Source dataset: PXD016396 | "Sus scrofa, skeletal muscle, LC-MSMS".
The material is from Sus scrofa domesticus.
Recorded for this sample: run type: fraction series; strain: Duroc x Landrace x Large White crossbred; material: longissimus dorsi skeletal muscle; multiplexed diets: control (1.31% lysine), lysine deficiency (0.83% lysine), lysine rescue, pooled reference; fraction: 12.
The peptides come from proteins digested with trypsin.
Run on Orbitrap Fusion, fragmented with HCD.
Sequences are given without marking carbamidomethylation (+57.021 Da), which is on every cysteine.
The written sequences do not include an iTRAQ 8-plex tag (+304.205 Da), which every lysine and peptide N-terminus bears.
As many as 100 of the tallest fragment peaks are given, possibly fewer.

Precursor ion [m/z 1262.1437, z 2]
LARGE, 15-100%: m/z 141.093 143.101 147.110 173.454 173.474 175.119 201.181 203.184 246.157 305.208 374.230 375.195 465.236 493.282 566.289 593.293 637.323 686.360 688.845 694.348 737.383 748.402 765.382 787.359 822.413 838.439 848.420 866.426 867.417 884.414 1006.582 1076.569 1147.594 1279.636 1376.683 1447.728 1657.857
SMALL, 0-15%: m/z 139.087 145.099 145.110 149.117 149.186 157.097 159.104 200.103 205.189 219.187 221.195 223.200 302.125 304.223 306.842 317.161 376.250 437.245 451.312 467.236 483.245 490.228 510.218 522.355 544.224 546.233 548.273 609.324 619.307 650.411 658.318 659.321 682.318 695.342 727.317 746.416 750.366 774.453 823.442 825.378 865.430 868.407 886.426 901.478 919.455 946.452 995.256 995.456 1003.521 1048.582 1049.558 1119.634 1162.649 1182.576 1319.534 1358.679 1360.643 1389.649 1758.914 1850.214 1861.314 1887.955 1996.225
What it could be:
- CTAGATPLAPPGLQPPAEDEAR (confident, 99%)
Modified residues: only the fixed ones | Calculated mass: 2522.2742 Da | Precursor error: -0.5 ppm | Cleavages seen: 16 of 21 | Stretches of unproven order: P7-L8, G12-Q14, P16-E18
Matched peaks: y1 = 175.119, AGA internal = 200.103, y2 = 246.157, y3 = 375.195, a1 = 437.245, b1 = 465.236, y4 = 490.228, PPAED internal = 510.218, b2-18 = 548.273, b2 = 566.289, a3 = 609.324, b3-18 = 619.307, b3 = 637.323, y13^2 = 688.845, b4 = 694.348, b5 = 765.382, y7 = 787.359, a6 = 838.439, b6-18 = 848.420, b6 = 866.426, y8 = 884.414, y9-17 = 995.456, a8 = 1048.582, b8 = 1076.569, b9 = 1147.594, y11 = 1182.576, y12 = 1279.636, y13-18 = 1358.679, y13 = 1376.683, y14 = 1447.728, y16 = 1657.857, y17 = 1758.914